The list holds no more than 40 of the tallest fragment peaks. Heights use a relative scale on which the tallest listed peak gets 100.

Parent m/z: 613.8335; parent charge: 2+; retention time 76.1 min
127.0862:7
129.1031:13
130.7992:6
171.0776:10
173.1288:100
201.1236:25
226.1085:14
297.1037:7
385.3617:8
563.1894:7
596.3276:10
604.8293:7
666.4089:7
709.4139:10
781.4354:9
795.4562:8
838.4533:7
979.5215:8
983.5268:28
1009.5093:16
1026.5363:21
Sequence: SLSTEIFK(+43.01)MK
Confidence in the match: very low, 20%
Competing matches: SLSTELFK(+43.01)MK (very low, 20%)
Mass alone cannot separate the I and L versions.
Peaks accounted for (first sequence):
127.0862:7 "none"
129.1031:13 "y1-H2O"
130.7992:6 "none"
171.0776:10 "none"
173.1288:100 "a2"
201.1236:25 "b2"
226.1085:14 "none"
297.1037:7 "none"
385.3617:8 "none"
563.1894:7 "none"
596.3276:10 "y4"
604.8293:7 "parent-H2O(2+)"
666.4089:7 "none"
709.4139:10 "y5"
781.4354:9 "none"
795.4562:8 "none"
838.4533:7 "y6"
979.5215:8 "none"
983.5268:28 "none"
1009.5093:16 "y8-NH3"
1026.5363:21 "y8"

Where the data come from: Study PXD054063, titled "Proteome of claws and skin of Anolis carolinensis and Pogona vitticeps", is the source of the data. Species in the dataset: Anolis carolinensis and Pogona vitticeps. Sample details: material: back skin. Digest: trypsin. Fragment spectra were generated by HCD and measured on Orbitrap Exploris 480.